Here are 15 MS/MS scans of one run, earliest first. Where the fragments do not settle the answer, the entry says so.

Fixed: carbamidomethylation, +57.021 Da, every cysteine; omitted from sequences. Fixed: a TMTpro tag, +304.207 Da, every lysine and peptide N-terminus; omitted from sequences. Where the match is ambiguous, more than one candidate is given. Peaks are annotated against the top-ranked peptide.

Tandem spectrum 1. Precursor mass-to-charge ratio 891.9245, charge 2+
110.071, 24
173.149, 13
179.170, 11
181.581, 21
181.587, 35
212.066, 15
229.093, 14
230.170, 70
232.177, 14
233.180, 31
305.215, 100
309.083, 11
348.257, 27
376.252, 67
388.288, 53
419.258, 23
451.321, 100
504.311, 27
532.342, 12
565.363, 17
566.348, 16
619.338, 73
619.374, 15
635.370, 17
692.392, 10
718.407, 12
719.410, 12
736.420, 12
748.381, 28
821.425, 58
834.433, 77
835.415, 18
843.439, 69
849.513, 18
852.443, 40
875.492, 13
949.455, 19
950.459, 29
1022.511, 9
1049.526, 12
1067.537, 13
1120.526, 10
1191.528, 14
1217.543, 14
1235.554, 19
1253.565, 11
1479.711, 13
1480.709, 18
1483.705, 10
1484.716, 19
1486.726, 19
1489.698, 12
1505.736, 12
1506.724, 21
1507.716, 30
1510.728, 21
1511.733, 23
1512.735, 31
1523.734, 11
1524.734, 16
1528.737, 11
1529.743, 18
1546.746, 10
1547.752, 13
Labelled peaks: 451.321 is y1, 566.348 is y2, 376.252 is b1, 504.311 is b2, 619.338 is b3, 748.381 is b4, 835.415 is b5, 949.455 is b6, 635.370 is y3-H3PO4, 736.420 is y4-H3PO4, 348.257 is a1, 305.215 is intact tag
Peptide candidates:
1. AQDESNTS(ph)DK 0.95
2. AQDESNT(ph)SDK 0.05
Localization is not certain.

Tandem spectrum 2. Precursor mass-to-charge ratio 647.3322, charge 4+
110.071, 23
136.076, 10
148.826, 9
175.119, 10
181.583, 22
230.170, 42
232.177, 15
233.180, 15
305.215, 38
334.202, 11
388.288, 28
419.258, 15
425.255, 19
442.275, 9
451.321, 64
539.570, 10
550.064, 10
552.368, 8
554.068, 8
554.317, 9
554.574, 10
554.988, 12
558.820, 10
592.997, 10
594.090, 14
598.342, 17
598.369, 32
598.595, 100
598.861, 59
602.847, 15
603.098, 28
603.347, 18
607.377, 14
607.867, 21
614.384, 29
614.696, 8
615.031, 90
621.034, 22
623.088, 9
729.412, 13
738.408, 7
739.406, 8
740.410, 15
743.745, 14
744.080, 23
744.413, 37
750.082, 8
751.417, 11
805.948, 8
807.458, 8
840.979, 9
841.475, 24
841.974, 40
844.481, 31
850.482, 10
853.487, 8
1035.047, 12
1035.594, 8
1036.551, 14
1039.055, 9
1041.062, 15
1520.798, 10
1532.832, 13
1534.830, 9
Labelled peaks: 451.321 is y1, 614.384 is y2, 729.412 is y3, 442.275 is b1, 805.948 is y8-H3PO4 2+, 334.202 is b3-H3PO4 2+, 110.071 is imm(H), 136.076 is imm(Y), 305.215 is intact tag
Peptide candidates:
1. HS(ph)RIS(ph)HKQDDYK 0.90

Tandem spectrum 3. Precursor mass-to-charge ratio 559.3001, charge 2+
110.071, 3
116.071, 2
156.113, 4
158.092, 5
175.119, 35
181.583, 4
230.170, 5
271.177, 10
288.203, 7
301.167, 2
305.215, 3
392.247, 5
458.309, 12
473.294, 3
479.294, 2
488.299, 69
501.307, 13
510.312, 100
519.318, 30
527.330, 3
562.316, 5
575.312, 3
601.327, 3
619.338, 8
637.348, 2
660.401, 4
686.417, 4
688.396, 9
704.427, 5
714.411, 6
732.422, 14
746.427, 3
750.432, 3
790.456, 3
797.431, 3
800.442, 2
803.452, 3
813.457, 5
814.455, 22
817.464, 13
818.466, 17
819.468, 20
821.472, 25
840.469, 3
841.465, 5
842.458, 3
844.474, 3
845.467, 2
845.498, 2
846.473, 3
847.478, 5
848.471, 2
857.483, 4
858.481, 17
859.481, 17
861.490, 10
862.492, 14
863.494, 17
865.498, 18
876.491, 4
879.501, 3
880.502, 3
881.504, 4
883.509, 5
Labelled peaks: 175.119 is y1, 288.203 is y2, 458.309 is y4, 392.247 is b1, 158.092 is y1-NH3, 271.177 is y2-NH3, 527.330 is y5-H3PO4, 562.316 is b3-H3PO4, 619.338 is b4-H3PO4, 732.422 is b5-H3PO4, 845.498 is b6-H3PO4, 510.312 is precursor-H3PO4 2+, 305.215 is intact tag
Peptide candidates:
1. STS(ph)GIIR 0.90
2. ST(ph)SGIIR 0.10
Localization is not certain.

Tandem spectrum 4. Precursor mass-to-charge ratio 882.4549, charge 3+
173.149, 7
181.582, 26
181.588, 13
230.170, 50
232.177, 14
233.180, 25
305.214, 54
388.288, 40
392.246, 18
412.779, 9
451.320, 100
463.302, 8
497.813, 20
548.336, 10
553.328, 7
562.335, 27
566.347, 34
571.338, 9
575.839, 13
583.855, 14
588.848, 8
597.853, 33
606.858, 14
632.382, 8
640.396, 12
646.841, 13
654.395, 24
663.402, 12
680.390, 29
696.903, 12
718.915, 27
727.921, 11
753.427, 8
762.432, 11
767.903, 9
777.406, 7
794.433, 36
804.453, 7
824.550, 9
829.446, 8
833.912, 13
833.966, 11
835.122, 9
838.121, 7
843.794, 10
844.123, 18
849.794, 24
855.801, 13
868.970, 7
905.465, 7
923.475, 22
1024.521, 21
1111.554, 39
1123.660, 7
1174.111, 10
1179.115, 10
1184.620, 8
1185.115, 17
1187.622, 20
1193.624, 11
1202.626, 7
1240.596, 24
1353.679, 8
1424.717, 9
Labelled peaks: 451.320 is y1, 566.347 is y2, 680.390 is y3, 794.433 is y4, 923.475 is y5, 1024.521 is y6, 1111.554 is y7, 1240.596 is y8, 1353.679 is y9, 1424.717 is y10, 392.246 is b1, 824.550 is b2, 412.779 is b2 2+, 463.302 is b3 2+, 646.841 is b6 2+, 767.903 is b8 2+, 548.336 is y2-H2O, 777.406 is y4-NH3, 905.465 is y5-H2O, 497.813 is b4-H3PO4 2+, 1123.660 is b5-H3PO4, 562.335 is b5-H3PO4 2+, 597.853 is b6-H3PO4 2+, 654.395 is b7-H3PO4 2+, 718.915 is b8-H3PO4 2+, 762.432 is b9-H3PO4 2+, 849.794 is precursor-H3PO4 3+, 305.214 is intact tag
Peptide candidates:
1. SKTS(ph)EALESTENNDK 0.95

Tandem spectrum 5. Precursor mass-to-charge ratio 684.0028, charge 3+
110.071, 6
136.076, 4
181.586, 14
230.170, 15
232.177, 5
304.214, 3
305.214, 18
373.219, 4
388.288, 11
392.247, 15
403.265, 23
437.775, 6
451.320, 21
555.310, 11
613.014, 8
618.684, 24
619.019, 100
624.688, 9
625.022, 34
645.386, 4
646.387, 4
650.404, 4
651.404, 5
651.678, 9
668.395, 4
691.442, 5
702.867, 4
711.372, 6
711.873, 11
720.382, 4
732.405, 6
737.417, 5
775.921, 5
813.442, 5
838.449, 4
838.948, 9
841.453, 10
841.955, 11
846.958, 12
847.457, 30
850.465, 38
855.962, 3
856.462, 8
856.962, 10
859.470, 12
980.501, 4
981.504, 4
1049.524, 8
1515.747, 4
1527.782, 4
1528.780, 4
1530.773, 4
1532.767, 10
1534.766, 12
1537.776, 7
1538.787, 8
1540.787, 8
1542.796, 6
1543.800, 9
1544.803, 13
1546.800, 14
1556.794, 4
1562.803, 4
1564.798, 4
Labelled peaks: 451.320 is y1, 304.214 is y2 2+, 403.265 is y4 2+, 392.247 is b1, 555.310 is b2, 668.395 is b3, 691.442 is y3-NH3, 437.775 is y5-H3PO4 2+, 737.417 is b4-H3PO4, 980.501 is b6-H3PO4, 136.076 is imm(Y), 305.214 is intact tag, 981.504 is b6-H3PO4 M+1
Peptide candidates:
1. SYLS(ph)NES(ph)PTRK 0.90

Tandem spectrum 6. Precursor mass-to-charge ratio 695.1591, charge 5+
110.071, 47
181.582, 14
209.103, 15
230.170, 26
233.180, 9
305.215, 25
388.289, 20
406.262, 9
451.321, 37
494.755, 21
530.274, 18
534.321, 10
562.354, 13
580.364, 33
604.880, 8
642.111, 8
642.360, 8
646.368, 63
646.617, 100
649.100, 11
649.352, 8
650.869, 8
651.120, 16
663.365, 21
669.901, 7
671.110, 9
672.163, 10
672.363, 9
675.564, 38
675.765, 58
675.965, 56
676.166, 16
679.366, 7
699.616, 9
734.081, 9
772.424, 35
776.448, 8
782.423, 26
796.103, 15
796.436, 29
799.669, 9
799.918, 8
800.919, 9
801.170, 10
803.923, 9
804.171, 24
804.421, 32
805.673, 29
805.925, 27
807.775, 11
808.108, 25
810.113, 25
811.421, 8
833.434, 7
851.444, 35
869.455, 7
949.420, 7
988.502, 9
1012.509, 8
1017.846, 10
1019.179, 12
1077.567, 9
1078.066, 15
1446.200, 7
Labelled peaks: 451.321 is y1, 580.364 is y2, 782.423 is y4, 949.420 is y5, 406.262 is b1, 534.321 is b2, 663.365 is b3, 776.448 is b4, 604.880 is b5 2+, 734.081 is b11 3+, 772.424 is b12 3+, 796.103 is b13 3+, 562.354 is y2-H2O, 851.444 is y5-H3PO4, 988.502 is y6-H3PO4, 494.755 is y6-H3PO4 2+, 530.274 is y7-H3PO4 2+, 675.564 is precursor-H3PO4 5+, 110.071 is imm(H), 305.215 is intact tag, 675.765 is precursor-H3PO4 5+ M+1, 675.965 is precursor-H3PO4 5+ M+2, 676.166 is precursor-H3PO4 5+ M+3, 796.436 is b13 3+ M+1
Peptide candidates:
1. TQELKEEGKEDDAHS(ph)SDEK 0.95

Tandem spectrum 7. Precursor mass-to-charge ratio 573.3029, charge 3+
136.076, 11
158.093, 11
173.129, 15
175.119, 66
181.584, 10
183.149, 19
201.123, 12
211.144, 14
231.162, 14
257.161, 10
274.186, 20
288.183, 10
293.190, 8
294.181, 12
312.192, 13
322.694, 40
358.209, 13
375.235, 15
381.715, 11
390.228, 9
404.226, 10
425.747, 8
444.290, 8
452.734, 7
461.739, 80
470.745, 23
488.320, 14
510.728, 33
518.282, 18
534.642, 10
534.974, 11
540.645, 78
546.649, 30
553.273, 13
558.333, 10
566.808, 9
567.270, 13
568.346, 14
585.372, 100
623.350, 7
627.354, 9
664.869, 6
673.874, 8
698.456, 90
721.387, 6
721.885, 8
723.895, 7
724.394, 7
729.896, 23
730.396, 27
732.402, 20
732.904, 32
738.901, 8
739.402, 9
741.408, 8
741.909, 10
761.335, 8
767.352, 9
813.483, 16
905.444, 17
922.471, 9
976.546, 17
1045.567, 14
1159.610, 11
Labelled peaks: 175.119 is y1, 274.186 is y2, 375.235 is y3, 488.320 is y4, 585.372 is y5, 293.190 is y5 2+, 698.456 is y6, 813.483 is y7, 976.546 is y8, 231.162 is b1 2+, 288.183 is b2 2+, 510.728 is b5 2+, 567.270 is b6 2+, 158.093 is y1-NH3, 257.161 is y2-NH3, 358.209 is y3-NH3, 568.346 is y5-NH3, 1045.567 is y9-H3PO4, 1159.610 is y10-H3PO4, 558.333 is b2-NH3, 322.694 is b3-H3PO4 2+, 404.226 is b4-H3PO4 2+, 922.471 is b5-H3PO4, 461.739 is b5-H3PO4 2+, 518.282 is b6-H3PO4 2+, 566.808 is b7-H3PO4 2+, 623.350 is b8-H3PO4 2+, 673.874 is b9-H3PO4 2+, 540.645 is precursor-H3PO4 3+, 173.129 is internal TV-CO, 183.149 is internal IP-CO, 201.123 is internal TV, 211.144 is internal IP, 294.181 is internal PIT-H2O, 312.192 is internal PIT, 136.076 is imm(Y)
Peptide candidates:
1. RNS(ph)YDIPITVR 0.99

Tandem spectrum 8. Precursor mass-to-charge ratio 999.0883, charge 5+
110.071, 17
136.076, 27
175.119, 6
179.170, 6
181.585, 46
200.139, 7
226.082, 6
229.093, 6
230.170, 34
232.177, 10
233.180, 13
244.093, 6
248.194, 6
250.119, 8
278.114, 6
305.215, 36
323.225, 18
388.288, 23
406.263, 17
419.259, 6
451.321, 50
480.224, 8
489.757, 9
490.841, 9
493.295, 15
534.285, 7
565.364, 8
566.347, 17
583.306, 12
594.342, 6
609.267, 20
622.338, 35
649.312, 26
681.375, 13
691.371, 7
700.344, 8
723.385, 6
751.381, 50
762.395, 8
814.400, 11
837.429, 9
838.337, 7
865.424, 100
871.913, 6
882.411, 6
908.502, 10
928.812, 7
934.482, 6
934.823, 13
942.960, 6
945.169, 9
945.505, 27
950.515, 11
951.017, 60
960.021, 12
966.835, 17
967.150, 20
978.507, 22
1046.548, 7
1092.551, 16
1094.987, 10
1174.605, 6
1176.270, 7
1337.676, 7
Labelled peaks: 451.321 is y1, 566.347 is y2, 681.375 is y3, 908.502 is y5, 1174.605 is y7, 406.263 is b1, 493.295 is b2, 622.338 is b3, 751.381 is b4, 865.424 is b5, 978.507 is b6, 1092.551 is b7, 594.342 is a3, 723.385 is a4, 837.429 is a5, 950.515 is a6, 480.224 is internal HNID, 110.071 is imm(H), 136.076 is imm(Y), 305.215 is intact tag
Peptide candidates:
1. TSEENINYNS(ph)NNSNENSVQDKKSVEEHNIDDK 0.25
2. TSEENINYNSNNS(ph)NENSVQDKKSVEEHNIDDK 0.20
3. TSEENINYNSNNSNENS(ph)VQDKKSVEEHNIDDK 0.20
4. TSEENINYNSNNSNENSVQDKKS(ph)VEEHNIDDK 0.15
Localization is not certain.

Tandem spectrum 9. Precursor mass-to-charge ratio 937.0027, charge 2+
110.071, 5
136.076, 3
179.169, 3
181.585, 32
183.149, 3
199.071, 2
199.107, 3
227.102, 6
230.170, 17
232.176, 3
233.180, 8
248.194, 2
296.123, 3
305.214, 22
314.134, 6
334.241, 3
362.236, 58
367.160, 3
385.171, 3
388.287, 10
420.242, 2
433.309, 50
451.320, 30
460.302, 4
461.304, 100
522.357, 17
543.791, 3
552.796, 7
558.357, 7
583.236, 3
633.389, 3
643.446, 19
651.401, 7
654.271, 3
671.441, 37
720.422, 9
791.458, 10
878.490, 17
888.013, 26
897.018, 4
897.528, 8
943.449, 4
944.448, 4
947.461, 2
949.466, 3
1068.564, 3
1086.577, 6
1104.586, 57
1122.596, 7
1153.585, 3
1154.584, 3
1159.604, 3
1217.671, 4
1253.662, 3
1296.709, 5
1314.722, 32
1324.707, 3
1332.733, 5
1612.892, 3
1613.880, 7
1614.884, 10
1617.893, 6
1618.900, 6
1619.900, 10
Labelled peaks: 451.320 is y1, 522.357 is y2, 651.401 is y3, 362.236 is b1, 461.304 is b2, 558.357 is b3, 671.441 is b4, 633.389 is y3-H2O, 720.422 is y4-H3PO4, 791.458 is y5-H3PO4, 878.490 is y6-H3PO4, 1104.586 is y8-H3PO4, 552.796 is y8-H3PO4 2+, 1217.671 is y9-H3PO4, 1314.722 is y10-H3PO4, 1253.662 is b10-H3PO4, 1324.707 is b11-H3PO4, 334.241 is a1, 433.309 is a2, 643.446 is a4, 888.013 is precursor-H3PO4 2+, 199.107 is internal PE-CO, 227.102 is internal PE, 296.123 is internal PES-H2O, 314.134 is internal PES, 385.171 is internal PESA, 305.214 is intact tag
Peptide candidates:
1. GVPLPESAS(ph)EAK 0.95

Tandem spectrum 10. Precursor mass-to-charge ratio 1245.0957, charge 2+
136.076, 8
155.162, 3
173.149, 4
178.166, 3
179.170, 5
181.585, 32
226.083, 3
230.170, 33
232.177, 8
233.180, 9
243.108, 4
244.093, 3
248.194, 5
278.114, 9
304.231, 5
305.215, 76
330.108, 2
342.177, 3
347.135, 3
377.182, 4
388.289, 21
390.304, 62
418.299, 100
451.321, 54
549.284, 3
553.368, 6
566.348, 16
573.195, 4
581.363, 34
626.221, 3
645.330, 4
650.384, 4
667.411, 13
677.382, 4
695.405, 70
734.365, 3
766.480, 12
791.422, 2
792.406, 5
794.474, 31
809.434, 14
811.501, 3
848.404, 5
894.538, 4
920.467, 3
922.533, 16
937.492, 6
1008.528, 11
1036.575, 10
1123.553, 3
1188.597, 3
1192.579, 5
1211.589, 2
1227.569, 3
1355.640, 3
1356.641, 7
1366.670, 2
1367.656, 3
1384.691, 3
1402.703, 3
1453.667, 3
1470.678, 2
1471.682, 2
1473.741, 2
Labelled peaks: 451.321 is y1, 566.348 is y2, 809.434 is y4, 937.492 is y5, 1008.528 is y6, 1123.553 is y7, 418.299 is b1, 581.363 is b2, 695.405 is b3, 794.474 is b4, 922.533 is b5, 1036.575 is b6, 677.382 is y3-H2O, 791.422 is y4-H2O, 792.406 is y4-NH3, 920.467 is y5-NH3, 1192.579 is y8-H3PO4, 1355.640 is y9-H3PO4, 390.304 is a1, 553.368 is a2, 667.411 is a3, 766.480 is a4, 894.538 is a5, 226.083 is internal NE-H2O, 243.108 is internal QN, 244.093 is internal NE, 278.114 is internal YN, 342.177 is internal NVQ, 377.182 is internal YNV, 136.076 is imm(Y), 305.215 is intact tag
Peptide candidates:
1. IYNVQNYS(ph)DAQNEDK 0.99

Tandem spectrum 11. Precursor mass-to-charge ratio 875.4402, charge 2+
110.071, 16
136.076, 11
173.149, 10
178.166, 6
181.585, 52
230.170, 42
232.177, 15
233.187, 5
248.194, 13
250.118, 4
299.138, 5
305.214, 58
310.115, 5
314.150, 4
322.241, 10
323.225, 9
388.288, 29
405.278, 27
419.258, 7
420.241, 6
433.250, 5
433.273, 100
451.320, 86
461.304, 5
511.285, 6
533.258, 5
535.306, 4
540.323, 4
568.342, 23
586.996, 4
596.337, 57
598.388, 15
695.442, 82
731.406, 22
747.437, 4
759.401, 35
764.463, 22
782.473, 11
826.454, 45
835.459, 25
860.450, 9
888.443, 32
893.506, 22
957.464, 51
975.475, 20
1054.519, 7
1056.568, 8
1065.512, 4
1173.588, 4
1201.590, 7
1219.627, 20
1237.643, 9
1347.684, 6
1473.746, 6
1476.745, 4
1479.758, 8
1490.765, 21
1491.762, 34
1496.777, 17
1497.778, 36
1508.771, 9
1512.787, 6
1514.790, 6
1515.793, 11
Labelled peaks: 451.320 is y1, 598.388 is y2, 695.442 is y3, 433.273 is b1, 596.337 is b2, 759.401 is b3, 888.443 is b4, 764.463 is y4-H3PO4, 893.506 is y5-H3PO4, 1056.568 is y6-H3PO4, 1219.627 is y7-H3PO4, 957.464 is b5-H3PO4, 1054.519 is b6-H3PO4, 1201.590 is b7-H3PO4, 405.278 is a1, 568.342 is a2, 731.406 is a3, 860.450 is a4, 826.454 is precursor-H3PO4 2+, 136.076 is imm(Y), 305.214 is intact tag
Peptide candidates:
1. QYYES(ph)PFK 0.99

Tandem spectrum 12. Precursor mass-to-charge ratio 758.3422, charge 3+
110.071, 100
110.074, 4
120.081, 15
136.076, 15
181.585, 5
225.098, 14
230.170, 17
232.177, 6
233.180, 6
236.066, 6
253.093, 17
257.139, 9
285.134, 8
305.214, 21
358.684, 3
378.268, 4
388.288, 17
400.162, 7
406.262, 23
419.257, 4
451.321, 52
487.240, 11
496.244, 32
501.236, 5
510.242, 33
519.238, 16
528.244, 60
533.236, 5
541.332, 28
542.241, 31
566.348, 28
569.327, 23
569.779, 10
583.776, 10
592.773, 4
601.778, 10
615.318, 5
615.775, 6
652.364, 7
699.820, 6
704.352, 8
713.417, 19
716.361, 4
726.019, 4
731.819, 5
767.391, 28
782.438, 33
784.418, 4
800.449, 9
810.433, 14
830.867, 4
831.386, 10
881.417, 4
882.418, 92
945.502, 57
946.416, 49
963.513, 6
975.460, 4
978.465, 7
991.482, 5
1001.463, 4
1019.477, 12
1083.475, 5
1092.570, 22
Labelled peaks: 451.321 is y1, 566.348 is y2, 713.417 is y3, 406.262 is b1, 569.327 is b2, 716.361 is b3, 831.386 is b4, 946.416 is b5, 1083.475 is b6, 542.241 is b6 2+, 615.775 is b7 2+, 782.438 is y4-H3PO4, 945.502 is y5-H3PO4, 1092.570 is y6-H3PO4, 615.318 is y7-H3PO4 2+, 652.364 is b3-CH4SO, 767.391 is b4-CH4SO, 882.418 is b5-CH4SO, 1019.477 is b6-CH4SO, 533.236 is b6-H2O 2+, 731.819 is b9-H3PO4 2+, 378.268 is a1, 541.332 is a2, 225.098 is internal DH-CO, 253.093 is internal DH, 257.139 is internal HF-CO, 285.134 is internal HF, 400.162 is internal DHF, 110.071 is imm(H), 120.081 is imm(F), 136.076 is imm(Y), 305.214 is intact tag
Peptide candidates:
1. TYM(ox)DDHFYS(ph)FDK 0.99

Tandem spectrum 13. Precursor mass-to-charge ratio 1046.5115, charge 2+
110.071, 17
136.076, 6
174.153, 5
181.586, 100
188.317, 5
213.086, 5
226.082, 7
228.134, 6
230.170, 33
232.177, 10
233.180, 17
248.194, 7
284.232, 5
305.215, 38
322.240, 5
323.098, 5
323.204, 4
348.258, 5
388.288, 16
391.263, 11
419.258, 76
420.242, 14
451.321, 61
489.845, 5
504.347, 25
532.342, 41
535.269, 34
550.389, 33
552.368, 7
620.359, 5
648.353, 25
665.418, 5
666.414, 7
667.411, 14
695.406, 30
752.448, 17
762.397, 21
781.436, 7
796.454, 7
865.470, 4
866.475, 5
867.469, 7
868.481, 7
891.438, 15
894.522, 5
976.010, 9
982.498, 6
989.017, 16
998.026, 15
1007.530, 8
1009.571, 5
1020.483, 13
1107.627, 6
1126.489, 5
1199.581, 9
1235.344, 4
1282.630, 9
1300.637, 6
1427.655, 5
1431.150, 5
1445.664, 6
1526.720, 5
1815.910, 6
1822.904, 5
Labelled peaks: 451.321 is y1, 550.389 is y2, 665.418 is y3, 752.448 is y4, 867.469 is y5, 982.498 is y6, 419.258 is b1, 532.342 is b2, 695.406 is b3, 796.454 is b4, 865.470 is b5-H3PO4, 391.263 is a1, 504.347 is a2, 667.411 is a3, 136.076 is imm(Y), 305.215 is intact tag
Peptide candidates:
1. NIYTS(ph)FDDSDVK 0.95

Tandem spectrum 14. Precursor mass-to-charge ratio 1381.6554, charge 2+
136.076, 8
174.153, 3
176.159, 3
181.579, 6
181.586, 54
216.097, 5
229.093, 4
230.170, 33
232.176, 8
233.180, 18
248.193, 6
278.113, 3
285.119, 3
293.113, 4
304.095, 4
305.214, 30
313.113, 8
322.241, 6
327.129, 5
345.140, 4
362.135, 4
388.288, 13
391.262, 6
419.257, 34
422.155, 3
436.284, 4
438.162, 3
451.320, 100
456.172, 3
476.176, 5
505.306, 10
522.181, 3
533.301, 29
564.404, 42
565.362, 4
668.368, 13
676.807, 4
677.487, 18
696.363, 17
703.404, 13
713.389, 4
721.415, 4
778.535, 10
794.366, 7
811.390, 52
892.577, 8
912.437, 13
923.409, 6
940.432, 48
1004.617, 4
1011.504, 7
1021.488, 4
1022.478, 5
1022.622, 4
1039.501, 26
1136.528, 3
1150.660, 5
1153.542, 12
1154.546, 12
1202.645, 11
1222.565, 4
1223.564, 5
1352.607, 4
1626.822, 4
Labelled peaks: 451.320 is y1, 564.404 is y2, 677.487 is y3, 778.535 is y4, 892.577 is y5, 1150.660 is y7, 419.257 is b1, 533.301 is b2, 696.363 is b3, 811.390 is b4, 940.432 is b5, 1039.501 is b6, 1153.542 is b7, 794.366 is b4-NH3, 923.409 is b5-NH3, 1021.488 is b6-H2O, 1022.478 is b6-NH3, 1222.565 is b8-H2O, 391.262 is a1, 505.306 is a2, 668.368 is a3, 912.437 is a5, 1011.504 is a6, 216.097 is internal NT, 278.113 is internal NY, 327.129 is internal ENT-H2O, 345.140 is internal ENT, 522.181 is internal NYDE, 136.076 is imm(Y), 305.214 is intact tag, 1154.546 is b7 M+1, 1223.564 is b8-H2O M+1
Peptide candidates:
1. NNYDEVNSEY(ph)EENTLIK 0.70
2. NNYDEVNS(ph)EYEENTLIK 0.30
Localization is not certain.

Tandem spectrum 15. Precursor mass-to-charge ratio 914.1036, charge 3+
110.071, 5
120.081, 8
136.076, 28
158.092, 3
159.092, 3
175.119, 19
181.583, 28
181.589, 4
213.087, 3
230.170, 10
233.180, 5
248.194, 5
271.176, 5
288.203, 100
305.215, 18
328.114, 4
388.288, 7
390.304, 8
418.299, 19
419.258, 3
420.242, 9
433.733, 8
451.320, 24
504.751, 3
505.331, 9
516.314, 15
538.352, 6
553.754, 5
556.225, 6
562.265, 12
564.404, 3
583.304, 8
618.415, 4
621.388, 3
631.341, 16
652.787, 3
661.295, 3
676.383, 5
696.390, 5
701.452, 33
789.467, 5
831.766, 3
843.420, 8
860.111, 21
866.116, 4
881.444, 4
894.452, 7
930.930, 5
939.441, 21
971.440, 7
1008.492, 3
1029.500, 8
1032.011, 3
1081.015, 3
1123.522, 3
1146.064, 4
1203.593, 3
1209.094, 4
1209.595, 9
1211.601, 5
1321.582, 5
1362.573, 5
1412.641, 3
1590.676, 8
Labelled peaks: 175.119 is y1, 288.203 is y2, 516.314 is y4, 631.341 is y5, 843.420 is y7, 1029.500 is y8, 971.440 is y16 2+, 418.299 is b1, 505.331 is b2, 618.415 is b3, 158.092 is y1-NH3, 271.176 is y2-NH3, 1412.641 is y12-CH4SO, 939.441 is y16-CH4SO 2+, 701.452 is b4-H3PO4, 390.304 is a1, 881.444 is precursor-H3PO4 3+, 213.087 is internal PD, 328.114 is internal PDD, 556.225 is internal PDDLD, 159.092 is imm(W), 305.215 is intact tag
Peptide candidates:
1. ISIT(ph)PPRDNGM(ox)EWPDDLDLR 0.99

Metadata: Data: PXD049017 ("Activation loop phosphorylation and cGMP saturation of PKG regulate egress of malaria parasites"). Sample source (organism): Plasmodium falciparum 3D7. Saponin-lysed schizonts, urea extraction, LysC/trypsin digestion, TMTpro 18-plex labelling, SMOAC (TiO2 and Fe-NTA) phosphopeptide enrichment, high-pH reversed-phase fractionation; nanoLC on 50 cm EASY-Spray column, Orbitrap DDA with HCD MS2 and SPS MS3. Sample conditions: strain: 3D7; material: schizonts; treatment: compound 2 for 2 h then washout for 15 min; extract: phosphopeptides (SMOAC TiO2 and Fe-NTA), high pH reversed-phase fraction; tmt mix: PKG-GFP control, pkg T695A and pkg T695E lines (rapamycin treated), 3 biological x 2 technical replicates; fraction: 4. Digestion protease: trypsin. Fragmentation: HCD; instrument: Orbitrap Eclipse.